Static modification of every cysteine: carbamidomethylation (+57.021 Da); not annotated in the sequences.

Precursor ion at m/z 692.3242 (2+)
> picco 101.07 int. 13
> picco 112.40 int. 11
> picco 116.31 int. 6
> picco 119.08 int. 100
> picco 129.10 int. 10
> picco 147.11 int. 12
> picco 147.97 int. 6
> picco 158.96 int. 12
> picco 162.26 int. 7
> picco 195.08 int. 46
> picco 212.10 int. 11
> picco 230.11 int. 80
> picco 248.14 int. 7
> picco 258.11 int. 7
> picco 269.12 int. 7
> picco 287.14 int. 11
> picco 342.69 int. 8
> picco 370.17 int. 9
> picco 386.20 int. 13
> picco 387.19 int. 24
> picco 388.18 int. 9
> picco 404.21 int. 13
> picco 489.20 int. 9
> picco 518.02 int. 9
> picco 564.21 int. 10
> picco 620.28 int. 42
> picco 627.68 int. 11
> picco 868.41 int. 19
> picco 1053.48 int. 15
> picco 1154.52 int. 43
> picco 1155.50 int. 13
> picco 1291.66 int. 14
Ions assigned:
147.11 → y1
404.21 → y3
620.28 → y5
868.41 → y7
1053.48 → y9
1154.52 → y10
230.11 → b2
388.18 → b4
129.10 → y1-H2O
386.20 → y3-H2O
387.19 → y3-NH3
212.10 → b2-H2O
370.17 → b4-H2O
258.11 → internal-EQ
269.12 → internal-QTG-H2O
287.14 → internal-QTG
101.07 → Q immonium
Top candidate: TQTGQTFSEQEK
Reliability: near certain
Molecular formula: C57H90N16O24
Monoisotopic mass: 1382.6314 Da
Explained intensity: 56%
Bonds covered: 7 of 11
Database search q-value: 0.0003
Protein: Uncharacterized protein (TPE_2544, S6A522)
Position in protein: 87-98
Stretches of unproven order: T1-Q2, T6-F7, S8-E9, Q10-E11

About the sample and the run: Sample details: organism: Treponema pedis; material: cell pellet. Digestion: trypsin. The mass spectrometer was Q Exactive.